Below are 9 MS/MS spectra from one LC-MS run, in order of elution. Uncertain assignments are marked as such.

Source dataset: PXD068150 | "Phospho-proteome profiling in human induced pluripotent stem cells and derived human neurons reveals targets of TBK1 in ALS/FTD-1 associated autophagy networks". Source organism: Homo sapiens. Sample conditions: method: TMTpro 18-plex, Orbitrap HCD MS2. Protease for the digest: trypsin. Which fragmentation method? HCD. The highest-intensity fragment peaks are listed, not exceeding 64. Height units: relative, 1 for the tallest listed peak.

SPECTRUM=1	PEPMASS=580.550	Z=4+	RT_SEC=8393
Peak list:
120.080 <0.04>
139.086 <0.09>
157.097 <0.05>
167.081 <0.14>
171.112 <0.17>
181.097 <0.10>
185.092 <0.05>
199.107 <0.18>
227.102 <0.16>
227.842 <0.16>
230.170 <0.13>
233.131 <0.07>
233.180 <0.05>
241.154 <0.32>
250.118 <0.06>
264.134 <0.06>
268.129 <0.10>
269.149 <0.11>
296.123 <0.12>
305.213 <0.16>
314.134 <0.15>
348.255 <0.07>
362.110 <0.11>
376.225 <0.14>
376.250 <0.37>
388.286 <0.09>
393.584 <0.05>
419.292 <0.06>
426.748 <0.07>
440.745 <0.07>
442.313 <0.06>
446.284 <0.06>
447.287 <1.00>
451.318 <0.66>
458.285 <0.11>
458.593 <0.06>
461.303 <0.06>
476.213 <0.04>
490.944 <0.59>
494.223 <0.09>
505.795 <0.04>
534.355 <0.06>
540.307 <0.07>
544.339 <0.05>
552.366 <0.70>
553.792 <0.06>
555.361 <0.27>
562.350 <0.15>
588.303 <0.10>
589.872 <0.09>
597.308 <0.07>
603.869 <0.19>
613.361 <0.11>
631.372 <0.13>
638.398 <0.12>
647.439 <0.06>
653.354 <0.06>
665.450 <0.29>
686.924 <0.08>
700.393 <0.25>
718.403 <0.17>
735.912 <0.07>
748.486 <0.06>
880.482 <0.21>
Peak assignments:
* 451.318 = y1 +K(tmtpro)
* 552.366 = y2 +T
* 665.450 = y3 +L
* 505.795 = y6++ +PTM(ox)
* 376.250 = b1 +(tmtpro)-A
* 447.287 = b2 +A
* 544.339 = b3 +P
* 631.372 = b4 +S
* 718.403 = b5 +S
* 534.355 = y2-H2O
* 647.439 = y3-H2O
* 748.486 = y4-CH4SO
* 540.307 = y7-H3PO4++
* 653.354 = y9-H3PO4++
* 613.361 = b4-H2O
* 700.393 = b5-H2O
* 348.255 = a1
* 419.292 = a2
* 157.097 = internal PS-CO
* 167.081 = internal PS-H2O
* 171.112 = internal PT-CO
* 181.097 = internal PT-H2O
* 185.092 = internal PS
* 199.107 = internal PT
* 227.102 = internal PE
* 305.213 = tag ion
Peptide: (tmtpro)-AAPSSPTPES(ph)PTM(ox)LTK(tmtpro) [90%]; else (tmtpro)-AAPSSPT(ph)PESPTM(ox)LTK(tmtpro) [5%]
The site of the modification is ambiguous.
Modified residues: a TMTpro tag on the N-terminus, phosphorylation on S10, oxidation on M13 and a TMTpro tag on K16
Monoisotopic mass: 2318.1726 Da
Termini: one end was not made by the enzyme

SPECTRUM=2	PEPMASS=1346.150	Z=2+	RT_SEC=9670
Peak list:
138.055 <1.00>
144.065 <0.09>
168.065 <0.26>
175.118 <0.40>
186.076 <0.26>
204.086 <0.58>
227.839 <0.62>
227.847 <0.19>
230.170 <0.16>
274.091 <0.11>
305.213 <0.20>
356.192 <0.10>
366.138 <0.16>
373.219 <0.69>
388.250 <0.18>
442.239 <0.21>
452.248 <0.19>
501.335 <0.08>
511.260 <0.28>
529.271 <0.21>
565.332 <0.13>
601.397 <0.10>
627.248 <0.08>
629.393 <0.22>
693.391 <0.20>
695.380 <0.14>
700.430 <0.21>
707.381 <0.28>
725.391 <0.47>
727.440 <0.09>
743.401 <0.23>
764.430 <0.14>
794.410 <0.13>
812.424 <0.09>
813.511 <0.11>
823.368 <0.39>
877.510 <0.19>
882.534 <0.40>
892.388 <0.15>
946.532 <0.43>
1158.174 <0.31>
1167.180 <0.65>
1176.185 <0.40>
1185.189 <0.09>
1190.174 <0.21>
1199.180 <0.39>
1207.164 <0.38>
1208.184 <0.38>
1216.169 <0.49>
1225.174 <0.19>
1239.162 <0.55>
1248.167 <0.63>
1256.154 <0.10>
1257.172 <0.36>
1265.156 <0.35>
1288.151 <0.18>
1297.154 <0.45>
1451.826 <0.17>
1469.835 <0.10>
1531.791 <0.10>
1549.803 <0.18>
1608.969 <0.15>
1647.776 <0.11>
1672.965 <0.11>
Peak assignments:
* 175.118 = y1 +R
* 373.219 = y3 +PT
* 627.248 = y5 +SS(ph)
* 823.368 = y7 +PV
* 1647.776 = y11
* 452.248 = b1 +(tmtpro)-M(ox)
* 565.332 = b2 +L
* 693.391 = b3 +Q
* 764.430 = b4 +A
* 877.510 = b5 +L
* 356.192 = y3-NH3
* 442.239 = y4-H3PO4
* 529.271 = y5-H3PO4
* 725.391 = y7-H3PO4
* 892.388 = y8-H3PO4
* 1549.803 = y11-H3PO4
* 501.335 = b2-CH4SO
* 629.393 = b3-CH4SO
* 700.430 = b4-CH4SO
* 813.511 = b5-CH4SO
* 946.532 = b6-H3PO4
* 1297.154 = parent-H3PO4++
* 305.213 = tag ion
Peptide: (tmtpro)-M(ox)LQALS(ph)PK(tmtpro)QS(ph)PVSS(ph)PTR [95%]
Modified residues: a TMTpro tag on the N-terminus, oxidation on M1, phosphorylation on S6, a TMTpro tag on K8, phosphorylation on S10 and phosphorylation on S14
Monoisotopic mass: 2690.2802 Da
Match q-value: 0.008

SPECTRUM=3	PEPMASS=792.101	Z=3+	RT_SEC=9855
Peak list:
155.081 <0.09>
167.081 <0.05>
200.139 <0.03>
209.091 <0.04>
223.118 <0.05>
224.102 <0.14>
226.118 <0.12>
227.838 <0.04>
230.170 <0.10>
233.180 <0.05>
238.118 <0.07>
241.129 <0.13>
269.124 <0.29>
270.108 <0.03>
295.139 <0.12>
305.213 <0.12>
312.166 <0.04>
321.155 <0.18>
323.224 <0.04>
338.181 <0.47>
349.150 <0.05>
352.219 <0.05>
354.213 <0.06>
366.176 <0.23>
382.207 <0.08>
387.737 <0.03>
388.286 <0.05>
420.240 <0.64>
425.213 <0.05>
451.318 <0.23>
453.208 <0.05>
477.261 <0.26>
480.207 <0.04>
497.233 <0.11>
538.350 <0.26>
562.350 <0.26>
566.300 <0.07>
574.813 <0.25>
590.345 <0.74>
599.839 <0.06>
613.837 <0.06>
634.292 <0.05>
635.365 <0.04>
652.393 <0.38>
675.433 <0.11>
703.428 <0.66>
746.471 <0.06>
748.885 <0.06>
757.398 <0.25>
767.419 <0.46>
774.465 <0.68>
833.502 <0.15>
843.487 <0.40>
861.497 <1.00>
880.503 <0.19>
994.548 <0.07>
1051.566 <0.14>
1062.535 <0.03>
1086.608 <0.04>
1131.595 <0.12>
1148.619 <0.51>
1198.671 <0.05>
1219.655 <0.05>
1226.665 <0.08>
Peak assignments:
* 451.318 = y1 +K(tmtpro)
* 538.350 = y2 +S
* 652.393 = y3 +N
* 767.419 = y4 +D
* 880.503 = y5 +L
* 994.548 = y6 +N
* 1051.566 = y7 +G
* 1148.619 = y8 +P
* 574.813 = y8++
* 1219.655 = y9 +A
* 843.487 = b6
* 1226.665 = b10
* 635.365 = y3-NH3
* 1131.595 = y8-NH3
* 566.300 = y8-NH3++
* 757.398 = y12-H2O++
* 1198.671 = a10
* 226.118 = internal APG
* 269.124 = internal PGN
* 382.207 = internal PGNL
* 497.233 = internal PGNLD
* 305.213 = tag ion
Peptide: (tmtpro)-N(-nh3)GILASPQSAPGNLDNSK(tmtpro) [65%]

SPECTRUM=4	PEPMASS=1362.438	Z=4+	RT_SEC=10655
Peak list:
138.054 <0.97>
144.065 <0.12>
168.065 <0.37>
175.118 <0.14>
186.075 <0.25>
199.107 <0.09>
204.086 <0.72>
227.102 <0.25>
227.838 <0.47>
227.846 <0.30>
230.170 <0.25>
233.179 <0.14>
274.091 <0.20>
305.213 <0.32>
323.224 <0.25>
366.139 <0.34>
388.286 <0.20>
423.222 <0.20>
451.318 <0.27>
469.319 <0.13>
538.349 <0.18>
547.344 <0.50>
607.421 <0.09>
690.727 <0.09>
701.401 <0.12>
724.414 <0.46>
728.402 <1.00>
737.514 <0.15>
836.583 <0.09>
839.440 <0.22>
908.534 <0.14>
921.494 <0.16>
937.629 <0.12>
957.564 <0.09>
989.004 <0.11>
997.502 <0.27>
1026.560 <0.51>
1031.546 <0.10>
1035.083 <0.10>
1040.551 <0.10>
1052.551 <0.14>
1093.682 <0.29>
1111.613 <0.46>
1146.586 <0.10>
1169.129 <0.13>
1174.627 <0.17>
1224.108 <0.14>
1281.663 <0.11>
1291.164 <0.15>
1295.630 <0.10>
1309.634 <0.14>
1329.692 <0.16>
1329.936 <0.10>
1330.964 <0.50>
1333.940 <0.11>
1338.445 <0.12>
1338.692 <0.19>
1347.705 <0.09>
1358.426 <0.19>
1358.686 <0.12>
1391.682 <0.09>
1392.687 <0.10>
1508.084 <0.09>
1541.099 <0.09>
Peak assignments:
* 451.318 = y1 +K(tmtpro)
* 538.349 = y2 +S
* 724.414 = y4 +GE
* 839.440 = y5 +N(deam)
* 1052.551 = y7 +NV
* 1295.630 = y9 +NE
* 921.494 = y11++ +NK(tmtpro)
* 1026.560 = y13++ +PI
* 1111.613 = y15++ +GL
* 737.514 = b1 +(tmtpro)-K(tmtpro)
* 836.583 = b2 +V
* 937.629 = b3 +T
* 469.319 = b3++
* 989.004 = b12++
* 1281.663 = y18-H2O++
* 1338.692 = y19-NH3++
* 1093.682 = b5-H2O
* 547.344 = b5-H2O++
* 1040.551 = b14-H3PO4++
* 305.213 = tag ion
Peptide: (tmtpro)-K(tmtpro)VTSSPIT(ph)SEEESNLSNDFIDENGLPINK(tmtpro)NENVN(deam)GESK(tmtpro) [90%]
Modified residues: a TMTpro tag on the N-terminus, a TMTpro tag on K1, phosphorylation on T8, a TMTpro tag on K29, deamidation on N34 and a TMTpro tag on K38
Monoisotopic mass: 5445.7459 Da

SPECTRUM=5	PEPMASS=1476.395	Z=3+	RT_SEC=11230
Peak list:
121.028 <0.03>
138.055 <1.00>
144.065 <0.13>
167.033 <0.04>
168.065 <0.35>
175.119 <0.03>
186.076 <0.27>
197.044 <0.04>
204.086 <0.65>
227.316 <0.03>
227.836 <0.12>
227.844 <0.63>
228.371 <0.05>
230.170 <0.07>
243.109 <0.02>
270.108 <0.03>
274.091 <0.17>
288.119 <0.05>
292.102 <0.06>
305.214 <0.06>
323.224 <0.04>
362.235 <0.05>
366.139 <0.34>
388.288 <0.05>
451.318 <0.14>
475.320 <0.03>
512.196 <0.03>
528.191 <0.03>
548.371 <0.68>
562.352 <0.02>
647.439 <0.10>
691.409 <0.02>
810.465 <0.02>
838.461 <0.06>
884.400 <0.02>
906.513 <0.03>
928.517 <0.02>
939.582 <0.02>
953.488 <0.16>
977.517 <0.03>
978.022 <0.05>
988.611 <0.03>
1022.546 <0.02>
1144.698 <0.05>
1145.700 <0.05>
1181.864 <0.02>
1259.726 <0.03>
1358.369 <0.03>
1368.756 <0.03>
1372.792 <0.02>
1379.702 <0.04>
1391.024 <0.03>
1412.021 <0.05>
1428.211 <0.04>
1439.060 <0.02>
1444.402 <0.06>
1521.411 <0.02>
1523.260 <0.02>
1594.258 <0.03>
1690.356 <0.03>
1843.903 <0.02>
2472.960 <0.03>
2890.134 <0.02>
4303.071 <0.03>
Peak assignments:
* 451.318 = y1 +K(tmtpro)
* 548.371 = y2 +P
* 647.439 = y3 +V
* 988.611 = y6 +NQV
* 1144.698 = y8 +GV
* 362.235 = b1 +(tmtpro)-G
* 475.320 = b2 +L
* 562.352 = b3 +S
* 838.461 = b5 +FE
* 953.488 = b6 +N(deam)
* 977.517 = b13++
* 691.409 = b4-H2O
* 810.465 = a5
* 305.214 = tag ion
* 978.022 = b13++ iso1
* 1145.700 = y8 iso1
Peptide: (tmtpro)-GLSFEN(deam)GK(tmtpro)GPELDS(ph)VM(ox)NSENDELNGVNQVVPK(tmtpro) selected as M+1 [60%]; else (tmtpro)-GLSFENGK(tmtpro)GPELDS(ph)VM(ox)NSENDELN(deam)GVNQVVPK(tmtpro) selected as M+1 [30%]

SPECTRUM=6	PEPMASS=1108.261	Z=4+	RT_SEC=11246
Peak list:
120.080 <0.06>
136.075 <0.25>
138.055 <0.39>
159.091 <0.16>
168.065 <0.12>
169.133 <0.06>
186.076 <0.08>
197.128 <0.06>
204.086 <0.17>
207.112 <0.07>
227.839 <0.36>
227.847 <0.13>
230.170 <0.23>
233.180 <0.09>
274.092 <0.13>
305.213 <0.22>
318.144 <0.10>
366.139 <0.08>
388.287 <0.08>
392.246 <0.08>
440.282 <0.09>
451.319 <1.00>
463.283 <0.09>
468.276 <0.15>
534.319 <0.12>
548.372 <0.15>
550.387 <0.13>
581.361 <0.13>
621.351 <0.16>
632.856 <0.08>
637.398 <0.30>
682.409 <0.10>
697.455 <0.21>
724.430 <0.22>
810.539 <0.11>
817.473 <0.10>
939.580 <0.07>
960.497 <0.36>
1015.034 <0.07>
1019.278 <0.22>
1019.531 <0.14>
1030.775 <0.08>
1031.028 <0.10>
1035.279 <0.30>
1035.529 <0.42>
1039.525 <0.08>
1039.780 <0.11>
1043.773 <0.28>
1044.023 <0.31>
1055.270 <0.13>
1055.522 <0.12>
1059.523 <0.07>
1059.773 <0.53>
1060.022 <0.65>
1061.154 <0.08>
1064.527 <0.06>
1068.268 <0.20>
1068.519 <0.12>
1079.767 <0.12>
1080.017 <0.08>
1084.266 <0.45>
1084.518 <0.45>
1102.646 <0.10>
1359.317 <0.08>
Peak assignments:
* 451.319 = y1 +K(tmtpro)
* 550.387 = y2 +V
* 697.455 = y3 +F
* 810.539 = y4 +I
* 939.580 = y5 +E
* 1102.646 = y6 +Y
* 392.246 = b1 +(tmtpro)-S
* 463.283 = b2 +A
* 534.319 = b3 +A
* 621.351 = b4 +S
* 817.473 = b6 +PV
* 366.139 = internal VVS(ph)
* 120.080 = immonium F
* 136.075 = immonium Y
* 305.213 = tag ion
Peptide: (tmtpro)-SAASPVVS(ph)S(ph)M(ox)PERASES(ph)SSEEK(tmtpro)DDYEIFVK(tmtpro) [5%]; else (tmtpro)-SAASPVVS(ph)S(ph)M(ox)PERASESS(ph)SEEK(tmtpro)DDYEIFVK(tmtpro) [5%]; else (tmtpro)-SAASPVVS(ph)S(ph)M(ox)PERAS(ph)ESSSEEK(tmtpro)DDYEIFVK(tmtpro) [5%]; else (tmtpro)-SAASPVVS(ph)S(ph)M(ox)PERASESSS(ph)EEK(tmtpro)DDYEIFVK(tmtpro) [5%]
The site of the modification is ambiguous.

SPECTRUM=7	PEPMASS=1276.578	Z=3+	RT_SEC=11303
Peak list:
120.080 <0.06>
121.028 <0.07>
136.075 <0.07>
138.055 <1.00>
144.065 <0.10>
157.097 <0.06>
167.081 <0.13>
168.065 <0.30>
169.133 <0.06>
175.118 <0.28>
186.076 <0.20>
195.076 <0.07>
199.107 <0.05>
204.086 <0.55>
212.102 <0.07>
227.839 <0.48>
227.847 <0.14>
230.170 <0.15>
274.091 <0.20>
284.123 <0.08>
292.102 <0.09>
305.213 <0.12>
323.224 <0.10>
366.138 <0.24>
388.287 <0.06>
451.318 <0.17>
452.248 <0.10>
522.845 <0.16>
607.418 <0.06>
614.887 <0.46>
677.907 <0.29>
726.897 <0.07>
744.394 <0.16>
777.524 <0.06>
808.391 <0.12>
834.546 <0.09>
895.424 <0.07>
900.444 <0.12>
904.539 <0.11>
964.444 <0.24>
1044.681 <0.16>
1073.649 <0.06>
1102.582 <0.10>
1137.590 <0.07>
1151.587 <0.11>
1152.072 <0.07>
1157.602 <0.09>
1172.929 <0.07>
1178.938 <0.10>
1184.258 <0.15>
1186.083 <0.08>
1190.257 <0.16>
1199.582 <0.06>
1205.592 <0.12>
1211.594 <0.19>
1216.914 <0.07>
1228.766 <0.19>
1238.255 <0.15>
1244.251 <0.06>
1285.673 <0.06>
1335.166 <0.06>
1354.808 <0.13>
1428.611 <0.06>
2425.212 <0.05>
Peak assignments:
* 175.118 = y1 +R
* 607.418 = y2 +K(tmtpro)
* 777.524 = y4 +GI
* 834.546 = y5 +G
* 1044.681 = y7 +PL
* 522.845 = y7++
* 1228.766 = y9 +PS
* 614.887 = y9++
* 726.897 = y11++ +GS(ph)
* 452.248 = b1 +(tmtpro)-M(ox)
* 808.391 = b4 +QNN
* 895.424 = b5 +S
* 1354.808 = y11-H3PO4
* 677.907 = y11-H3PO4++
* 1102.582 = y19-H3PO4++
* 1186.083 = y20-H3PO4++
* 744.394 = b4-CH4SO
* 964.444 = b6-H3PO4
* 1428.611 = b10-H3PO4
* 120.080 = immonium F
* 305.213 = tag ion
Peptide: (tmtpro)-M(ox)QNNSS(ph)PSIS(ph)PNTSFTSDGS(ph)PSPLGGIK(tmtpro)R [80%]

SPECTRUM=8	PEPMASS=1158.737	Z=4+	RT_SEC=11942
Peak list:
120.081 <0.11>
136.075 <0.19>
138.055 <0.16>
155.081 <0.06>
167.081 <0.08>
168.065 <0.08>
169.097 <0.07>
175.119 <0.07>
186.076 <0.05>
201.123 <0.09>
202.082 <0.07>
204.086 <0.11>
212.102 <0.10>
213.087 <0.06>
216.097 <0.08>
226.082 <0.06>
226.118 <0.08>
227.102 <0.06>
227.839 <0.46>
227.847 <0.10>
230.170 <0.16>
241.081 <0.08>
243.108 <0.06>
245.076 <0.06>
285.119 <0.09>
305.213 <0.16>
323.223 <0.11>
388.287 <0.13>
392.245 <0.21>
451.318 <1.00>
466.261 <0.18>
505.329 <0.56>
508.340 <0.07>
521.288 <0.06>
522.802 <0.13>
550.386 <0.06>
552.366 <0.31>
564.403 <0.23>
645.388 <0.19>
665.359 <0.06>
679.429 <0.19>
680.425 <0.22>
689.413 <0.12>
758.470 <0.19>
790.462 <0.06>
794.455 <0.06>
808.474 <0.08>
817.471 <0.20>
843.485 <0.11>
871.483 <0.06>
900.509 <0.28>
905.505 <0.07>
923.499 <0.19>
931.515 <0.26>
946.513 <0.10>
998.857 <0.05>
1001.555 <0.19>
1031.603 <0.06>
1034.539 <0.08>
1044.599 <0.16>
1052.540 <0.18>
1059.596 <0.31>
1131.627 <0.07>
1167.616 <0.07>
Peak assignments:
* 451.318 = y1 +K(tmtpro)
* 564.403 = y2 +L
* 679.429 = y3 +D
* 808.474 = y4 +E
* 923.499 = y5 +D
* 1052.540 = y6 +E
* 392.245 = b1 +(tmtpro)-S
* 505.329 = b2 +L
* 689.413 = b4 +PS
* 817.471 = b5 +Q
* 931.515 = b6 +N
* 1044.599 = b7 +L
* 1131.627 = b8 +S
* 790.462 = y4-H2O
* 201.123 = internal LS
* 202.082 = internal NS
* 216.097 = internal SQ
* 243.108 = internal QN
* 245.076 = internal ED
* 120.081 = immonium F
* 136.075 = immonium Y
* 305.213 = tag ion
Peptide: (tmtpro)-SLPSQNLSQS(ph)LS(ph)NS(ph)FNSSYM(ox)SSDNESDIEDEDLK(tmtpro) [10%]; else (tmtpro)-SLPSQNLSQS(ph)LSNS(ph)FNS(ph)SYM(ox)SSDNESDIEDEDLK(tmtpro) [10%]; else (tmtpro)-SLPSQNLSQS(ph)LS(ph)NSFNS(ph)SYM(ox)SSDNESDIEDEDLK(tmtpro) [10%]
The site of the modification is ambiguous.

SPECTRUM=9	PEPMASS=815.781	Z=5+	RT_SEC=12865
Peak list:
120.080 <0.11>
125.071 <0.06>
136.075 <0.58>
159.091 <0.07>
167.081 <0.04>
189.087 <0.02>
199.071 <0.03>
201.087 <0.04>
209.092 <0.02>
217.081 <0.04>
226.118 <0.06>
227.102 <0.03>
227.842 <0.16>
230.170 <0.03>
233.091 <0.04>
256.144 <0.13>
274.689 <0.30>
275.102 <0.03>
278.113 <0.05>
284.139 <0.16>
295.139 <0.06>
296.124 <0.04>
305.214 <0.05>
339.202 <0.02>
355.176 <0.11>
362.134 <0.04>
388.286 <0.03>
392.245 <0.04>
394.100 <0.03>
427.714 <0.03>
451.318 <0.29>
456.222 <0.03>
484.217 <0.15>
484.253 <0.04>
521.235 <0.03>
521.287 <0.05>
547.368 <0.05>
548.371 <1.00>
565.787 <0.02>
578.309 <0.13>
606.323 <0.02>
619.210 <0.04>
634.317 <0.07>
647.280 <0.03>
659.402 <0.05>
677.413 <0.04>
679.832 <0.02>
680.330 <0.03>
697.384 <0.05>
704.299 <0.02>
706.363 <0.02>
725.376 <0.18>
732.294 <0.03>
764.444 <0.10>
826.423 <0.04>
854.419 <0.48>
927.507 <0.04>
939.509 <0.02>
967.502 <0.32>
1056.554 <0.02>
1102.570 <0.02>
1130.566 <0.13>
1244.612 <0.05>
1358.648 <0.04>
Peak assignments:
* 451.318 = y1 +K(tmtpro)
* 548.371 = y2 +P
* 274.689 = y2++
* 677.413 = y3 +E
* 764.444 = y4 +S
* 927.507 = y5 +Y
* 1056.554 = y6 +E
* 392.245 = b1 +(tmtpro)-S
* 521.287 = b2 +E
* 578.309 = b3 +G
* 725.376 = b4 +F
* 854.419 = b5 +E
* 967.502 = b6 +L
* 1130.566 = b7 +Y
* 1244.612 = b8 +N
* 1358.648 = b9 +N
* 659.402 = y3-H2O
* 697.384 = a4
* 826.423 = a5
* 939.509 = a6
* 1102.570 = a7
* 189.087 = internal ST
* 199.071 = internal ES-H2O
* 201.087 = internal AE
* 209.092 = internal PE-H2O
* 217.081 = internal ES
* 226.118 = internal PQ
* 227.102 = internal PE
* 256.144 = internal PW-CO
* 278.113 = internal YN
* 284.139 = internal PW
* 339.202 = internal PQL
* 355.176 = internal PWA
* 394.100 = internal S(ph)PE
* 484.217 = internal PWAE
* 647.280 = internal PWAEY
* 120.080 = immonium F
* 136.075 = immonium Y
* 159.091 = immonium W
* 305.214 = tag ion
Peptide: (tmtpro)-SEGFELYNNSTQN(deam)GS(ph)PESPQLPWAEYSEPK(tmtpro) [70%]; else (tmtpro)-SEGFELYNNSTQNGS(ph)PESPQLPWAEYSEPK(tmtpro) selected as M+1 [5%]; else (tmtpro)-SEGFELYNNSTQNGSPES(ph)PQLPWAEYSEPK(tmtpro) selected as M+1 [5%]